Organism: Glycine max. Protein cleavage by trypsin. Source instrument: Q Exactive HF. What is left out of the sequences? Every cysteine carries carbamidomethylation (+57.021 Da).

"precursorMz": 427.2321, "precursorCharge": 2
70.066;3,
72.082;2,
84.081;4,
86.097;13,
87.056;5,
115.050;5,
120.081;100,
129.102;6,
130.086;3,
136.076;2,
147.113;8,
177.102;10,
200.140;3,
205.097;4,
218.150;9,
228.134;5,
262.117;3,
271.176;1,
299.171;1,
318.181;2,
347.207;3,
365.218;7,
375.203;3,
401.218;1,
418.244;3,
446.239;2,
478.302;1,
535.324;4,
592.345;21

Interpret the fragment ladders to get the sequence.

Precursor: m/z 427.2321; charge: 2+; neutral mass: 852.450 Da.

y series, reading in from the C-terminus, initial value water plus a proton (19.018):
y1 147.113: +128.095 = K
y2 218.150: +71.037 = A
y3 365.218: +147.068 = F
y4 478.302: +113.084 = L/I
y5 535.324: +57.022 = G
y6 592.345: +57.021 = G
From the last y ion to the intact peptide (MH+): 261.11 = possibly F + N (order not shown)

b ions, from the N-terminus, starting at a proton (1.007):
b? 115.050: +114.043 = perhaps N, or G + G
b? 262.117: +147.067 = F

What the steps support is <114.043>FGGLFAK; they leave the rest open. Read L as L or I.

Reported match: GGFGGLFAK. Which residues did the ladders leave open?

Gap 114.043 -> GG (114.043)
The peptide's calculated mass is 852.449 Da.

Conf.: 99%
Ion assignments:
  84.08 immonium K-NH3
  86.10 immonium L/I
  87.06 a2
  115.05 b2
  120.08 immonium F
  129.10 y1-H2O
  130.09 y1-NH3
  147.11 y1
  177.10 int. GF-CO
  200.14 y2-H2O
  205.10 int. GF
  218.15 y2
  228.13 int. GGL
  262.12 b3
  318.18 int. GLF
  347.21 y3-H2O
  365.22 y3
  375.20 int. FGGL
  478.30 y4
  535.32 y5
  592.35 y6